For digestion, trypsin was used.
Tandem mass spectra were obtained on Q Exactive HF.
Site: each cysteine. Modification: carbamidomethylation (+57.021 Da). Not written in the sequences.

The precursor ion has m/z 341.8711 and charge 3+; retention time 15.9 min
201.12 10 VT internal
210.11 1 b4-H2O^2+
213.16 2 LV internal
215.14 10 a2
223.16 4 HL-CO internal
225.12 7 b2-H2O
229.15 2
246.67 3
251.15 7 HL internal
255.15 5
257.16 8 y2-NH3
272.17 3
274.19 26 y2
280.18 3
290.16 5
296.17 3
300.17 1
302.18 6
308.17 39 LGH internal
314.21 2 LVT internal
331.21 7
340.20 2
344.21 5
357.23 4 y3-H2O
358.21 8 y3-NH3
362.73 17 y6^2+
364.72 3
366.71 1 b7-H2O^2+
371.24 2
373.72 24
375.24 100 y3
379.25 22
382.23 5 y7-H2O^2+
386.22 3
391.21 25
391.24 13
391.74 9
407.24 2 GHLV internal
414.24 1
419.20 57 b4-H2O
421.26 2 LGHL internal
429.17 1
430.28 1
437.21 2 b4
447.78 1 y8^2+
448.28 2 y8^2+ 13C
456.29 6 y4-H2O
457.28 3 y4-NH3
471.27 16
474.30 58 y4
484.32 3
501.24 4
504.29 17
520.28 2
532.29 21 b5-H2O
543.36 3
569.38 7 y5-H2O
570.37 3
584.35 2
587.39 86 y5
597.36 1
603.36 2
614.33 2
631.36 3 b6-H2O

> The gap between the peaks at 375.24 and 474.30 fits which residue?
Peak-to-peak difference 99.06; matches valine (V), residue mass 99.07.

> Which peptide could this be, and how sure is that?
ELGHLVTVR
P(correct): 99%

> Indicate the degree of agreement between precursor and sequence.
The mass error is +4.1 ppm, as the calculated m/z is 341.8697.

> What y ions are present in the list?
y2, y3, y4, y5, y6 and y8.

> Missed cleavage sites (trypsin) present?
The peptide contains none.